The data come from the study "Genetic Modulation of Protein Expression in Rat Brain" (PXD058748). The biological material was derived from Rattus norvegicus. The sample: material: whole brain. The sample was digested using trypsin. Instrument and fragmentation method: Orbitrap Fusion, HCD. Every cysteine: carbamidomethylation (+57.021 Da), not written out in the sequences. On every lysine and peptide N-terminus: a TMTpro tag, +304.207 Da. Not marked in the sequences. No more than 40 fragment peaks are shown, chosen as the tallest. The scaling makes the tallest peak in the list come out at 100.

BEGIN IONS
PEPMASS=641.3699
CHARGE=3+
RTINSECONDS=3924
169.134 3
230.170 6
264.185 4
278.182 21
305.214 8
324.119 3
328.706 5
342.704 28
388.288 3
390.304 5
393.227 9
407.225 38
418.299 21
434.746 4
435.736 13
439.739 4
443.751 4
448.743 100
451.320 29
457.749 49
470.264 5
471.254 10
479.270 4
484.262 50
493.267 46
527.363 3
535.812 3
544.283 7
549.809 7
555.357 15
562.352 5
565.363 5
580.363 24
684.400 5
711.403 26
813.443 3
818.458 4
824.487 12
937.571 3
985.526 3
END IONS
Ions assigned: b5-H2O++ at 448.743; b6-H2O++ at 484.262; b5++ at 457.749; b6++ at 493.267; b4++ at 407.225; y1 at 451.320; b3++ at 342.704; y3 at 711.403; y2 at 580.363; b1 at 418.299; b2++ at 278.182; b2 at 555.357; y4 at 824.487; cleaved tag at 305.214; b7++ at 549.809; b3 at 684.400; y2-H2O at 562.352; a1 at 390.304; a2 at 527.363; b6 at 985.526; y5 at 937.571; b4 at 813.443
Peptide candidates:
1. IHEETALLMEK (firm, 99%)
Modified residues: only the fixed ones | Monoisotopic mass: 1921.0840 Da | Mass error: +2.0 ppm | Backbone bonds with an ion: 10 of 10 | Protein: Ubiquitin carboxyl-terminal hydrolase 8 (Usp8, D3ZN39) | Location: 459-469 | Order taken from the database: none